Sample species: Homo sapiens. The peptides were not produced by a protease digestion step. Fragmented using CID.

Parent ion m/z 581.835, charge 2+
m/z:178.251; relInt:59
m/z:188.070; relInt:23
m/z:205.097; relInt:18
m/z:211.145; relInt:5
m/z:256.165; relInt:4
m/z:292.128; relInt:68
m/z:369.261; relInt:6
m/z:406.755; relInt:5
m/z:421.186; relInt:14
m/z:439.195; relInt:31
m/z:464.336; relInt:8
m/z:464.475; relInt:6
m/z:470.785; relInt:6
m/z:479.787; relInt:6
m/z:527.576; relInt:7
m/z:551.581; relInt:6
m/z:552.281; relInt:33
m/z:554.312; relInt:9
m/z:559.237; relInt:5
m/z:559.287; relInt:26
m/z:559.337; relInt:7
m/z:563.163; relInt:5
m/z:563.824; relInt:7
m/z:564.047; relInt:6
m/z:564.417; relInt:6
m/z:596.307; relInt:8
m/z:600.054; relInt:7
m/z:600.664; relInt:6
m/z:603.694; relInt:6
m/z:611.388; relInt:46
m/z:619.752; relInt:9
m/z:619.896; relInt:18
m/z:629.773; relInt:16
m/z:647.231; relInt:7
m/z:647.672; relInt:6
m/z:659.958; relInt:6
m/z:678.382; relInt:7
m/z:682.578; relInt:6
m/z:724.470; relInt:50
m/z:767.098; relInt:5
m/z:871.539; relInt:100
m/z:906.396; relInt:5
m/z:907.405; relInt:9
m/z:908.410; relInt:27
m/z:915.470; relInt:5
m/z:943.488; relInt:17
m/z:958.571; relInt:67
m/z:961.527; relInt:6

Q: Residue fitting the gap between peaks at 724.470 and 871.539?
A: A difference of 147.069 is observed; it matches phenylalanine (F), residue mass 147.068.

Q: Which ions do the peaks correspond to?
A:
205.097 y1
292.128 y2
369.261 b3
421.186 y3-H2O
439.195 y3
470.785 b8-H2O 2+
479.787 b8 2+
552.281 y4
611.388 b5
724.470 b6
871.539 b7
958.571 b8

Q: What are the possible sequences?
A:
1. RVIEILFSW [0.99]

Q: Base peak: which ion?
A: The annotation at m/z 871.539 is b7, which stands for the first 7 residues (RVIEILF), charge 1+.

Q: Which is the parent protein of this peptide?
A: ADP-ribosylation factor-binding protein GGA2 (GGA2, Q9UJY4), residues 130 to 138.

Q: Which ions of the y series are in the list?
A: y1, y2, y3 and y4.

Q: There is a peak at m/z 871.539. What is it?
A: The annotation at m/z 871.539 is b7, which stands for the first 7 residues (RVIEILF), charge 1+.